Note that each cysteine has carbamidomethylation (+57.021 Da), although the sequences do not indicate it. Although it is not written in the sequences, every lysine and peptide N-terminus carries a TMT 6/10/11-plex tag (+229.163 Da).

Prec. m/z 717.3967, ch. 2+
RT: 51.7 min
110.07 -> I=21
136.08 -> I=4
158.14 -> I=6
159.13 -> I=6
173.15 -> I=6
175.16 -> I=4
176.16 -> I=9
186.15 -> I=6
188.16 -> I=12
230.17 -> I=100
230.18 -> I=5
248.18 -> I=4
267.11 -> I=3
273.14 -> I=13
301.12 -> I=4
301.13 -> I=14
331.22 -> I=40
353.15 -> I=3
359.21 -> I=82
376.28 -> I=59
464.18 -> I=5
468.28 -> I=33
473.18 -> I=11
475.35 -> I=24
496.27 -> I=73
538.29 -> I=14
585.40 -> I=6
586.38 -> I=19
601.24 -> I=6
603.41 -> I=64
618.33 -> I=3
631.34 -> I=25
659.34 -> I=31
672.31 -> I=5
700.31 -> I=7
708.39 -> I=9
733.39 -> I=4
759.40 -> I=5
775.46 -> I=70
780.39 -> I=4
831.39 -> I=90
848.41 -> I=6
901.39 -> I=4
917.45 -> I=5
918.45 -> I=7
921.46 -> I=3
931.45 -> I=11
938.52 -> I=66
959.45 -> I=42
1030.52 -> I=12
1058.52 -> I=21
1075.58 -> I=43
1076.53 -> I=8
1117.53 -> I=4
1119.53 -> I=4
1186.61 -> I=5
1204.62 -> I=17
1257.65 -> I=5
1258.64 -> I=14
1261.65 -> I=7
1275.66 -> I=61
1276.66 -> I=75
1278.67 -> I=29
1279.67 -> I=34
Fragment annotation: 110.07 (imm(H)) | 136.08 (imm(Y)) | 230.17 (cleaved tag) | 273.14 (internal-HY-28) | 301.12 (internal-GDQ) | 301.13 (internal-HY) | 331.22 (a1) | 359.21 (b1) | 376.28 (y1) | 464.18 (internal-YGDQ) | 468.28 (a2) | 473.18 (internal-HYGD) | 475.35 (y2) | 496.27 (b2) | 538.29 (y7(2+)) | 585.40 (y3-18) | 586.38 (y3-17) | 603.41 (y3) | 631.34 (a3) | 659.34 (b3) | 708.39 (parent-18(2+)) | 775.46 (y5) | 831.39 (b5) | 931.45 (a6) | 938.52 (y6) | 959.45 (b6) | 1030.52 (a7) | 1058.52 (b7) | 1075.58 (y7)
Candidates:
1. EHYGDQVK [99%]
PTMs: only the fixed ones; Chemical formula: C58[13C]8H102N14[15N]2O19; Calculated mass: 1432.7716 Da; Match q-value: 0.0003; From protein: IMP dehydrogenase (Dhaf_3214, B8G1I1); Location: 279-286; Observed mass: 1432.779 Da; Residues whose order the peaks leave open: G4-D5

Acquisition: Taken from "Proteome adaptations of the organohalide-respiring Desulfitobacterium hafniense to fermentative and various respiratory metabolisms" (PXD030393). Species: Desulfitobacterium hafniense DCB-2. Conditions of this sample: strain: DCB-2; material: cells; extract: OFF-Gel peptide fraction; fraction: 05. The enzyme used for digestion was trypsin. Measured on Orbitrap Fusion Lumos (HCD).